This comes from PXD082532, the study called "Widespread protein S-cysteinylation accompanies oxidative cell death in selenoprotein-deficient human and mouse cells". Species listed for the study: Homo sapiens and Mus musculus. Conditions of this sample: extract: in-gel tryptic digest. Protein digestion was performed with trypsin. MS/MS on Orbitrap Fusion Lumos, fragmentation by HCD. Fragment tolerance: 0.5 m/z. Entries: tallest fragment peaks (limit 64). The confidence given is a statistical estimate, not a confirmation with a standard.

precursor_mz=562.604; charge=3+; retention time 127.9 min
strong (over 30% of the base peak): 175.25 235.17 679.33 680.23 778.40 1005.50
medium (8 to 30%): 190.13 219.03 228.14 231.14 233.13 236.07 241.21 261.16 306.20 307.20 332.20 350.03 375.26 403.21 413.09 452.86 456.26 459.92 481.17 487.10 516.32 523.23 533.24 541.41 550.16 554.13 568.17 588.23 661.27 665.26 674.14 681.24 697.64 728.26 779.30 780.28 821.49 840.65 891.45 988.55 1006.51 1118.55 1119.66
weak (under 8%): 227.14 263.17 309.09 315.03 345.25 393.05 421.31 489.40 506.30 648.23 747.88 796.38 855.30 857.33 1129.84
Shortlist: {"DFSAFINLVEFC(+125.05)R": "high, 99%"}
Modified residues: N-ethylmaleimide on C12; Calculated monoisotopic mass: 1684.7919 Da; Cleavages seen: 11 of 12; From protein: DNA-dependent protein kinase catalytic subunit (PRKDC, P78527); Protein positions: 619-631; Residues whose order the peaks leave open: D1-F2
Peaks accounted for: 235.17 (a2) | 679.33 (y4) | 778.40 (y5) | 1005.50 (y7) | 175.25 (y1) | 550.16 (y3) | 1006.51 (y7 isotope) | 350.03 (b3) | 891.45 (y6) | 779.30 (y5 isotope) | 403.21 (y2) | 568.17 (b5) | 661.27 (y4-H2O) | 1118.55 (y8) | 332.20 (b3-H2O or b6-H2O^2+) | 533.24 (y3-NH3) | 1119.66 (y8 isotope) | 421.31 (b4) | 263.17 (b2)